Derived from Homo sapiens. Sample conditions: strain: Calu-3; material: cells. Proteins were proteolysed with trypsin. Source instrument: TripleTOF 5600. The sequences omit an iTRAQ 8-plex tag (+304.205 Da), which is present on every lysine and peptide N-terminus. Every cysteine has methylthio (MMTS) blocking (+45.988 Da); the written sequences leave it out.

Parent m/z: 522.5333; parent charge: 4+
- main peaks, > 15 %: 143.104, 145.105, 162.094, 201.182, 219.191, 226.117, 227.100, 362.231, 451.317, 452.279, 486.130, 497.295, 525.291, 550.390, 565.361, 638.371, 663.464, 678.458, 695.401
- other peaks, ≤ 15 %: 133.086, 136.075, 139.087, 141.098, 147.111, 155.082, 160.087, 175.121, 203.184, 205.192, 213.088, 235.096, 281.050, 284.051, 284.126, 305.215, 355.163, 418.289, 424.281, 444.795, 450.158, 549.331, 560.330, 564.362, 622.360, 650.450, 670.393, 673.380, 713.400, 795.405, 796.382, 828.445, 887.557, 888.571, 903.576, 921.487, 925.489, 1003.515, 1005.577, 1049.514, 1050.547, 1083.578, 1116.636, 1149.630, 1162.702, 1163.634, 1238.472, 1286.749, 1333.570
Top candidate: GYLGPEQLPDCLK (0.99)
Modifications: only the fixed ones
Calculated mass: 2086.1052 Da
Backbone bonds with an ion: 8 of 12
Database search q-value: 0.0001
Species: Homo sapiens
Observed mass: 2086.104 Da
Peak assignments: 451.32 = y1, 525.29 = b2, 362.23 = b1, 497.30 = a2, 695.40 = b4, 638.37 = b3, 136.08 = Y immonium, 925.49 = y5, 713.40 = y3, 921.49 = b6